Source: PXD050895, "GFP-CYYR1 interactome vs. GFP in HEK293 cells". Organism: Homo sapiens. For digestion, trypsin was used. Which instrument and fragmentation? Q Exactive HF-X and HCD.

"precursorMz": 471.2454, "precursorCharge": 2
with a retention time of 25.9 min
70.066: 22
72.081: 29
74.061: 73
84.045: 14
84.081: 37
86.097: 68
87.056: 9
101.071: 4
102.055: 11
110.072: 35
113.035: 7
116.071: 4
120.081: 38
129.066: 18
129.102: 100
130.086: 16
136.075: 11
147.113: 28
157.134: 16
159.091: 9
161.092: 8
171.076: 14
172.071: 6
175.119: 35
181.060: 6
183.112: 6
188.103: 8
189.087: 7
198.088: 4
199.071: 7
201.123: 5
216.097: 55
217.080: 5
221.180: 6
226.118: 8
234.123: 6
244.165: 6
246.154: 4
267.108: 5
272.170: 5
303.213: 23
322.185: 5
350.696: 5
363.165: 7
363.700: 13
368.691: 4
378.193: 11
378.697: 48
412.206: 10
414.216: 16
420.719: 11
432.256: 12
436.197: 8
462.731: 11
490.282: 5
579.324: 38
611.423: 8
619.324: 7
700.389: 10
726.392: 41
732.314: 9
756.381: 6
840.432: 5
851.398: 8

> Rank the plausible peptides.
TNFFEKR
Estimated confidence: 0.99

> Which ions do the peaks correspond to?
74.061 [a1]; 84.045 [Imm-E-H2O]; 84.081 [Imm-K-NH3]; 87.056 [Imm-N]; 102.055 [Imm-E]; 120.081 [Imm-F]; 175.119 [y1]; 188.103 [a2]; 198.088 [b2-H2O]; 199.071 [b2-NH3]; 216.097 [b2]; 303.213 [y2]; 363.165 [b3]; 363.700 [y5²⁺]; 412.206 [y6-NH3²⁺]; 420.719 [y6²⁺]; 432.256 [y3]; 462.731 [p-NH3²⁺]; 579.324 [y4]; 726.392 [y5]; 840.432 [y6]